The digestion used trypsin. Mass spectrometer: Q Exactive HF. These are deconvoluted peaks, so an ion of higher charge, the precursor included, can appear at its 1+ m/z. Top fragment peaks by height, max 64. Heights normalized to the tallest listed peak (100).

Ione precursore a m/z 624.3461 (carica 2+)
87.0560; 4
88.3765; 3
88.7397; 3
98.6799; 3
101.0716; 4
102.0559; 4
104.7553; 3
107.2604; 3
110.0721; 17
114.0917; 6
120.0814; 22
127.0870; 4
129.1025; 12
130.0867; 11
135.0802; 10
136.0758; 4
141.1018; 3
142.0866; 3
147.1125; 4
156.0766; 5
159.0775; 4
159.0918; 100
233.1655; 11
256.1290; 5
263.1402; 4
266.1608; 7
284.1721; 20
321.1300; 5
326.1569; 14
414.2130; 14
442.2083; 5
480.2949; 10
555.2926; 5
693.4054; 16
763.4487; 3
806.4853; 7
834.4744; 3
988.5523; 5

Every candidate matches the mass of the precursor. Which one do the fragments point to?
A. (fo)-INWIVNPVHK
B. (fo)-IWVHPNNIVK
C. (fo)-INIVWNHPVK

Candidate A.

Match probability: 90%
Marked peaks: immonium W 159.0918 | y2 284.1721 | immonium H 110.0721 | y6 693.4054 | a3 414.2130 | y1-H2O 129.1025 | y1-NH3 130.0867 | y4 480.2949 | y7 806.4853 | y2-H2O 266.1608 | a1 114.0917 | b3 442.2083 | b2 256.1290 | b4 555.2926 | y1 147.1125 | immonium N 87.0560 | b1 142.0866